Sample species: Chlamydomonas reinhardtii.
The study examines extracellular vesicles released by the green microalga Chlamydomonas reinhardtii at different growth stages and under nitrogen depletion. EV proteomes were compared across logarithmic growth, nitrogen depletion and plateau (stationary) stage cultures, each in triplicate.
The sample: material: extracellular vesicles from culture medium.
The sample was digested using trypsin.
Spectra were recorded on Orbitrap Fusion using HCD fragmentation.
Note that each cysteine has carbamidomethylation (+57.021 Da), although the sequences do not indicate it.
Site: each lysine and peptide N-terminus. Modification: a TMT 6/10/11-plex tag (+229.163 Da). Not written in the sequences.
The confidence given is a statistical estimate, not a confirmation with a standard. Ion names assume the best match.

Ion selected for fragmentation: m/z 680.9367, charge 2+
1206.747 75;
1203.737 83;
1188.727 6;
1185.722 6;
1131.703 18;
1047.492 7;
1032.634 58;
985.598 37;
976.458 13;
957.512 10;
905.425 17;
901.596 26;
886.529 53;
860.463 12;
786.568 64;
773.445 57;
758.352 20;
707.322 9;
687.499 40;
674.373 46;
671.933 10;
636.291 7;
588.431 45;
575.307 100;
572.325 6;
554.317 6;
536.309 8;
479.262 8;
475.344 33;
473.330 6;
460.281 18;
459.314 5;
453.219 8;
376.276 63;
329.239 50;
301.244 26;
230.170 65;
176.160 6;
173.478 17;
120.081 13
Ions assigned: 376.276 [y1+ +K], 475.344 [y2+ +V], 588.431 [y3+ +L], 687.499 [y4+ +V], 786.568 [y5+ +V], 901.596 [y6+ +D], 1032.634 [y7+ +M], 329.239 [b1+ +V], 460.281 [b2+ +M], 575.307 [b3+ +D], 674.373 [b4+ +V], 773.445 [b5+ +V], 886.529 [b6+ +L], 985.598 [b7+ +V], 301.244 [a1+], 671.933 [prec-H2O++], 230.170 [cleaved tag]
Proposed peptide: VMDVVLVK [99%]
Molecular formula: C57[13C]8H115N11[15N]2O15S
Precursor mass error: +1.7 ppm
Share of listed intensity explained: 68%
Cleavages seen: 7 of 7
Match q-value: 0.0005
Protein match: Uncharacterized protein (CHLRE_10g456600v5, A0A2K3DBL0)
Location: 229-236
Order not shown by the fragments: none